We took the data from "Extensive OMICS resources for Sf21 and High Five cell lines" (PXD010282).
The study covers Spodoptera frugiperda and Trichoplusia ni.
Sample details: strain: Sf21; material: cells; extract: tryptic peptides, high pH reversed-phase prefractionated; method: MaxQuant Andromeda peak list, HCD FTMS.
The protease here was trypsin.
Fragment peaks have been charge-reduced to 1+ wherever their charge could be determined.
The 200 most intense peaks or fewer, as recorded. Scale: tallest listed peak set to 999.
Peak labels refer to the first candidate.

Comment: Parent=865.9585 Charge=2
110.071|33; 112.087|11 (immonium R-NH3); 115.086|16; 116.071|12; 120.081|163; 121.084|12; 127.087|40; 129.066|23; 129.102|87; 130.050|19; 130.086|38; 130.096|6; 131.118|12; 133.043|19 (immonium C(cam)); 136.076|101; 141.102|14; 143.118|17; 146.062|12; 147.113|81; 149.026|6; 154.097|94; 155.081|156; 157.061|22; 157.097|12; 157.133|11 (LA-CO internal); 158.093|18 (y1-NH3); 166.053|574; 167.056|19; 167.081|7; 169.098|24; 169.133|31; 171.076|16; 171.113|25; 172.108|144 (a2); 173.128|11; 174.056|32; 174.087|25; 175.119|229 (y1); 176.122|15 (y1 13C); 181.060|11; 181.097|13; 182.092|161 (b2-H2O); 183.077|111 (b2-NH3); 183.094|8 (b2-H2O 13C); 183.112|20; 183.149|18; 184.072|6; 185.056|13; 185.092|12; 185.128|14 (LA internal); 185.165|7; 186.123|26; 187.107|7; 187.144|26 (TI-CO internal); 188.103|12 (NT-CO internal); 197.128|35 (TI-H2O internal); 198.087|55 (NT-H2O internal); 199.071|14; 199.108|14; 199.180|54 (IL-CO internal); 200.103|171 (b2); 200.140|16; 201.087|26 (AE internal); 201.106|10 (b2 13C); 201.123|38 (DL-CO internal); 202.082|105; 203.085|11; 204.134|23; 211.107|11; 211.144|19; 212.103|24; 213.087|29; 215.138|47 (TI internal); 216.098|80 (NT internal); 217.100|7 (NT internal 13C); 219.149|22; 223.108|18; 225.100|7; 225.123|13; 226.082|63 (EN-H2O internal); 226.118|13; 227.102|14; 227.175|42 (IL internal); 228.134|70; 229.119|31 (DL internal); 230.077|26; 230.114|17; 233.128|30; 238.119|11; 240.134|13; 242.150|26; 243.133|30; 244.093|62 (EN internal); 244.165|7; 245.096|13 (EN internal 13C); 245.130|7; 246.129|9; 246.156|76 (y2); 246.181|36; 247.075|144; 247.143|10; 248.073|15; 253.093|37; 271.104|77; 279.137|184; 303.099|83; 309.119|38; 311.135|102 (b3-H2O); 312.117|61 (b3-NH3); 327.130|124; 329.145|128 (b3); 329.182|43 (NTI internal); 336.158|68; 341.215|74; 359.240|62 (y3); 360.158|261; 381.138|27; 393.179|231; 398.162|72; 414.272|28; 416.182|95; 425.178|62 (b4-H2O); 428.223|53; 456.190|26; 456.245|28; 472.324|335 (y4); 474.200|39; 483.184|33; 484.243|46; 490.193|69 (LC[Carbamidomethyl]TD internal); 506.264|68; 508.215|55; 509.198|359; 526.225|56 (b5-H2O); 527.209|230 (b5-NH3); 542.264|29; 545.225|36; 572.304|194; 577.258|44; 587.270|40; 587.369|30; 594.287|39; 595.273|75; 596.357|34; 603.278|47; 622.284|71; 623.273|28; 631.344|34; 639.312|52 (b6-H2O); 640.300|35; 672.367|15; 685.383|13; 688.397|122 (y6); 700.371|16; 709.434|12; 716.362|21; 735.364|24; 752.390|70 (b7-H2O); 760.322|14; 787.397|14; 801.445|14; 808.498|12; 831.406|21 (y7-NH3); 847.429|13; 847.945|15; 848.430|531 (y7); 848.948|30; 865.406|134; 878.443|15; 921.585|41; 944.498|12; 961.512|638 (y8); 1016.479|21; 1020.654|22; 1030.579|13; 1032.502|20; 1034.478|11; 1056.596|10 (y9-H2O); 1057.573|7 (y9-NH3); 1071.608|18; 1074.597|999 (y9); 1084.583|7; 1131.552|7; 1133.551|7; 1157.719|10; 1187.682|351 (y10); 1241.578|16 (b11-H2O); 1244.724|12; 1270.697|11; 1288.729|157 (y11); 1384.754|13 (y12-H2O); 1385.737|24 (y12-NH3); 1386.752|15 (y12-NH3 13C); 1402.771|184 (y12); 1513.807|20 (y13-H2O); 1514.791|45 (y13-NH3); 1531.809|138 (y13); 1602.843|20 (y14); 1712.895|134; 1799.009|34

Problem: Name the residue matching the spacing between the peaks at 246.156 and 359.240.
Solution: It works out to 113.084, which fits leucine or isoleucine (L/I) (residue mass 113.084).

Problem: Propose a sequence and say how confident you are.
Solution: QAENTILLC[Carbamidomethyl]TDLLAR - 99%

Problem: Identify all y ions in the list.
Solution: y1, y2, y3, y4, y6, y7, y8, y9, y10, y11, y12, y13 and y14.